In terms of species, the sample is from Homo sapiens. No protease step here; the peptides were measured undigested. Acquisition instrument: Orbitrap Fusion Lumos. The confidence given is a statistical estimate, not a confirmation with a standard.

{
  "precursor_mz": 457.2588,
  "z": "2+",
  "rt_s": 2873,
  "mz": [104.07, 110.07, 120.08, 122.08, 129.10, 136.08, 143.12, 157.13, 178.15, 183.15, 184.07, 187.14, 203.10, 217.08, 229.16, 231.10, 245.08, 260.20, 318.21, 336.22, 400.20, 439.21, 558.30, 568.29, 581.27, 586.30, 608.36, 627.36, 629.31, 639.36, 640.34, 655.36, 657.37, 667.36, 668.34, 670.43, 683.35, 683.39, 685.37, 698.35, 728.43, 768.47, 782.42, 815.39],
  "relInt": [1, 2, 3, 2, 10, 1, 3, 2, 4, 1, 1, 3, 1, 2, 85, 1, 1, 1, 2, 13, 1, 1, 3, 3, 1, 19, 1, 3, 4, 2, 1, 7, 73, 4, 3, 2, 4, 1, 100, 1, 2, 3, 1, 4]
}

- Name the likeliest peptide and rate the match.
  NERVSVPL, 99%

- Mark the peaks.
  y2 229.16 | y6 670.43 | b3 400.20 | b5 586.30 | b6 685.37 | b7 782.42 | b5-H2O 568.29 | b6-H2O 667.36 | b6-NH3 668.34 | a5 558.30 | a6 657.37

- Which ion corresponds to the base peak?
  What appears at m/z 685.37 is b6, namely the first 6 residues (NERVSV), charge 1+.

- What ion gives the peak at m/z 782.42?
  The peak at m/z 782.42 belongs to b7, i.e. the first 7 residues (NERVSVP), charge 1+.